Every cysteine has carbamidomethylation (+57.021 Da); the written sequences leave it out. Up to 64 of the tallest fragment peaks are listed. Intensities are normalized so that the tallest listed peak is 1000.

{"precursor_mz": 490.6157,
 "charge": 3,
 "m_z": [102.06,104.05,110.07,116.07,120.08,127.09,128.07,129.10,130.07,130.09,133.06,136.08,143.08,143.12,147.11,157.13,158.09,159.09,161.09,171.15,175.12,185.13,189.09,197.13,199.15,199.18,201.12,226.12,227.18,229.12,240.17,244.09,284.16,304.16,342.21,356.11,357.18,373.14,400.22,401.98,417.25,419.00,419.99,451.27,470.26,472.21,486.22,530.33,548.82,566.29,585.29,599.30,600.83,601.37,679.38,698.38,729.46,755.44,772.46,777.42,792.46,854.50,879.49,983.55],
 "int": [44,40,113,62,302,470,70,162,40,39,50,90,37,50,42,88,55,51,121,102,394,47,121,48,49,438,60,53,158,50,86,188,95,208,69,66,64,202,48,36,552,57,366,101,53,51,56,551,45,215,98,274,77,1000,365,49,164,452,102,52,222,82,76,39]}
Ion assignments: y1 +R = 175.12 | y2 +E = 304.16 | y3 +I = 417.25 | y4 +L = 530.33 | y5 +A = 601.37 | b2 +II = 227.18 | b3 +D = 342.21 | b4 +Q = 470.26 | b5 +E = 599.30 | b6 +V = 698.38 | y1-17 = 158.09 | y3-17 = 400.22 | y6-17 = 755.44 | y7-17 = 854.50 | y8-17 = 983.55 | a2 = 199.18 | int AL-28 = 157.13 | int AL = 185.13 | int ID-28 = 201.12 | int ID = 229.12 | int DQ = 244.09 | int IDQ = 357.18 | int DQE = 373.14 | int DQEV = 472.21 | int IDQE = 486.22 | Imm-E = 102.06
Leading candidate: IIDQEVK[Carbamyl]ALIER
Estimated probability: 0.90
PTMs: carbamylation on K7
Calculated monoisotopic mass: 1468.8249 Da
Precursor error: +0.2 ppm
Explained intensity: 55%
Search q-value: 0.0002
Stretches of unproven order: none

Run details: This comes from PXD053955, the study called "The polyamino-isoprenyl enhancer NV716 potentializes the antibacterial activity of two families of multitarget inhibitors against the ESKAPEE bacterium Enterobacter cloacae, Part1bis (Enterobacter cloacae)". Sample: Enterobacter cloacae. Recorded for this sample: strain: ATCC 23355; material: cell lysate; extract: streptavidin enrichment of click-labelled proteins. The peptides result from digestion with trypsin. The instrument used was Q Exactive Plus. Fragment m/z values are singly charged equivalents where a charge could be assigned, and as recorded otherwise.